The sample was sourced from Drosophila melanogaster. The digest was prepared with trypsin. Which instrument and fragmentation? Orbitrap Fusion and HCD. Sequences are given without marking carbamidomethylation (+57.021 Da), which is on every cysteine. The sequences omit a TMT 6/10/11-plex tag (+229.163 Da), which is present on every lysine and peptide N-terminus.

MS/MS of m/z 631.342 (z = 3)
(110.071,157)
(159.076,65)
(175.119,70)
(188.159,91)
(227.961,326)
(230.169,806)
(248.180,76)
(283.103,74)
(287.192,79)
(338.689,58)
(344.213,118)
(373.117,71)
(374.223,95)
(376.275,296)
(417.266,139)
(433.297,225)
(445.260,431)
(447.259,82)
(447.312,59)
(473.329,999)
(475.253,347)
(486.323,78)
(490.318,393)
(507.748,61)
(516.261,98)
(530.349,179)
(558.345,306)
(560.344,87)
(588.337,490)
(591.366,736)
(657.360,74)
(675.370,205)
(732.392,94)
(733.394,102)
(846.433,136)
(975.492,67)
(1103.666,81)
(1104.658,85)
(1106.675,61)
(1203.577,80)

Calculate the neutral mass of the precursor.
The m/z less the proton mass (1.00728), all multiplied by 3, is 1891.004 Da.

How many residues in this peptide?
16 residues in total.

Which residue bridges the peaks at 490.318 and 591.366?
Taking the difference yields 101.048, in agreement with threonine (T), residue mass 101.048.

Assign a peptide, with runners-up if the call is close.
NMISGNQGGGGVTGGK
Certainty: very strong

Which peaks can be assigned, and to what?
159.076 = int. TG | 230.169 = whole tag | 344.213 = b1 | 376.275 = y1 | 433.297 = y2 | 447.259 = a2 | 475.253 = b2 | 490.318 = y3 | 560.344 = a3 | 588.337 = b3 | 591.366 = y4 | 657.360 = b4-H2O | 675.370 = b4 | 732.392 = b5 | 846.433 = b6

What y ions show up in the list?
y1, y2, y3 and y4.

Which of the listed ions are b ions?
b1, b2, b3, b4, b5 and b6.

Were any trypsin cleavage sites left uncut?
None present.

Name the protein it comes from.
FI03862p (CG4806-RA, B5RJM2), residues 633 to 648 (shared; other genes: 2).